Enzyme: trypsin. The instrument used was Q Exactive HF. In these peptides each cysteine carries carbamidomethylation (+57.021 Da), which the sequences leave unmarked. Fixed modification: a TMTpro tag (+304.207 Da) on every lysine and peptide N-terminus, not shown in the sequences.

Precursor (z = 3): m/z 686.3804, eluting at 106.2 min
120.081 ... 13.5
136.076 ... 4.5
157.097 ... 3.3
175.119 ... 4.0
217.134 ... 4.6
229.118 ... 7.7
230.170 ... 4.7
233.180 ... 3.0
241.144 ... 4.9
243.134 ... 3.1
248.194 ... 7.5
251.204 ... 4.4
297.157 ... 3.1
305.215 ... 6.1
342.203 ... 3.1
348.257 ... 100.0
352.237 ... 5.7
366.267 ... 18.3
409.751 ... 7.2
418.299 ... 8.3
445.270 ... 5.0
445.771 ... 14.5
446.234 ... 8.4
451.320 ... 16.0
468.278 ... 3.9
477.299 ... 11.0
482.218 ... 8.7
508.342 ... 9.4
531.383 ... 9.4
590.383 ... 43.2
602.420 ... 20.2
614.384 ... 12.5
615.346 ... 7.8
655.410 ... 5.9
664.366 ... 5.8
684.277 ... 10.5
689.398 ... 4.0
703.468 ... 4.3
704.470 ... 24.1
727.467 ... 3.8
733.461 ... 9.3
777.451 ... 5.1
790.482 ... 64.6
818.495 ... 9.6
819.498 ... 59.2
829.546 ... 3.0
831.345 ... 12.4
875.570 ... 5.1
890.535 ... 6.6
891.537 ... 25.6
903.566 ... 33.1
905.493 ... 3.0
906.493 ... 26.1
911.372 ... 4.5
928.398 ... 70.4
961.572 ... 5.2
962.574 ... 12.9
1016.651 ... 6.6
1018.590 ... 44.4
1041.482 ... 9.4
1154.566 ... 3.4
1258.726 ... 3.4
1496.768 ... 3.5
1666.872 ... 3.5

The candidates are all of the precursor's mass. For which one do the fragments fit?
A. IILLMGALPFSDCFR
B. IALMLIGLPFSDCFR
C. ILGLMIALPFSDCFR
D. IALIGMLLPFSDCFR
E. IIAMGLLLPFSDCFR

Choice E (IIAMGLLLPFSDCFR). Matched b and y ions stand at 9 for A, 10 for B, 9 for C, 11 for D and 14 for E.

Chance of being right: 0.99
Identified fragments:
- y7, 928.398
- b5, 790.482
- b6, 903.566
- b3, 602.420
- F immonium, 120.081
- y6, 831.345
- y5, 684.277
- y8, 1041.482
- b2, 531.383
- b4, 733.461
- y3, 482.218
- b1, 418.299
- b7, 1016.651
- whole tag, 305.215
- a6, 875.570
- y7-NH3, 911.372
- y1, 175.119
- y9, 1154.566